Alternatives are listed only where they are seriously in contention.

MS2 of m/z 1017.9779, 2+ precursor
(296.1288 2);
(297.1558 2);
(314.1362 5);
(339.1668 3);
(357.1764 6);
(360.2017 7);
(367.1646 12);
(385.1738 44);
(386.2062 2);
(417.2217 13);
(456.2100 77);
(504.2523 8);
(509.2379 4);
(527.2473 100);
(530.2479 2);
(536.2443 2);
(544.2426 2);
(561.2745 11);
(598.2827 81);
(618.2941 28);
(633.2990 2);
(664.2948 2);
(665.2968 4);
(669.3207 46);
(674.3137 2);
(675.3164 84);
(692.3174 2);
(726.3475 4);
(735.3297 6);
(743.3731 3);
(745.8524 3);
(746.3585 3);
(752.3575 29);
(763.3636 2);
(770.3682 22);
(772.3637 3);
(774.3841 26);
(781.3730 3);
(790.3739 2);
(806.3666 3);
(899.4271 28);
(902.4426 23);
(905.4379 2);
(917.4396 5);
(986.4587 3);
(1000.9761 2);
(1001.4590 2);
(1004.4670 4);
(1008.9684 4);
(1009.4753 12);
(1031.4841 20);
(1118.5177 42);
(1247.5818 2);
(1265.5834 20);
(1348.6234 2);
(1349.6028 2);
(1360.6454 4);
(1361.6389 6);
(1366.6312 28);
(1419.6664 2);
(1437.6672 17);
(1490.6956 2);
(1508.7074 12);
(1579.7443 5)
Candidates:
#1 (pyro)-QTTAAAAATFSEQVGGGSGGAGR [99%]
PTMs: cyclisation to pyroglutamate on the N-terminus
Calculated mass: 2033.9403 Da
Precursor error: +0.5 ppm
Explained intensity: 94%
Backbone bonds with an ion: 17 of 22
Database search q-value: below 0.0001
Protein: Synapsin-1 (SYN1, P17600)
Location: 86-108
Taxon: Homo sapiens
Stretches of unproven order: Q1-T3, G20-R23
Matched peaks: 360.2017: y4+ | 417.2217: y5+ | 504.2523: y6+ | 561.2745: y7+ | 618.2941: y8+ | 675.3164: y9+ | 774.3841: y10+ | 902.4426: y11+ | 1031.4841: y12+ | 1118.5177: y13+ | 1265.5834: y14+ | 633.2990: y14++ | 1366.6312: y15+ | 1437.6672: y16+ | 1508.7074: y17+ | 1579.7443: y18+ | 790.3739: y18++ | 314.1362: b3+ | 385.1738: b4+ | 456.2100: b5+ | 527.2473: b6+ | 598.2827: b7+ | 669.3207: b8+ | 770.3682: b9+ | 917.4396: b10+ | 1004.4670: b11+ | 1360.6454: b14+ | 544.2426: y7-NH3+ | 1247.5818: y14-H2O+ | 1348.6234: y15-H2O+ | 1349.6028: y15-NH3+ | 1419.6664: y16-H2O+ | 1490.6956: y17-H2O+ | 745.8524: y17-H2O++ | 781.3730: y18-H2O++ | 367.1646: b4-H2O+ | 509.2379: b6-H2O+ | 752.3575: b9-H2O+ | 899.4271: b10-H2O+ | 986.4587: b11-H2O+ | 357.1764: a4+ | 1008.9684: p-H2O++ | 1009.4753: p-NH3++ | 746.3585: y17-H2O++ isotope | 1361.6389: b14+ isotope

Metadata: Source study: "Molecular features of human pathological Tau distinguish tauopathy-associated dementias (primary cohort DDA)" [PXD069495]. The sample derives from Homo sapiens. The sample: material: cerebral cortex; clinical group: chronic traumatic encephalopathy; extract: sarkosyl-insoluble fraction. Proteins were digested with trypsin. The mass spectrometer used for acquisition was timsTOF Pro.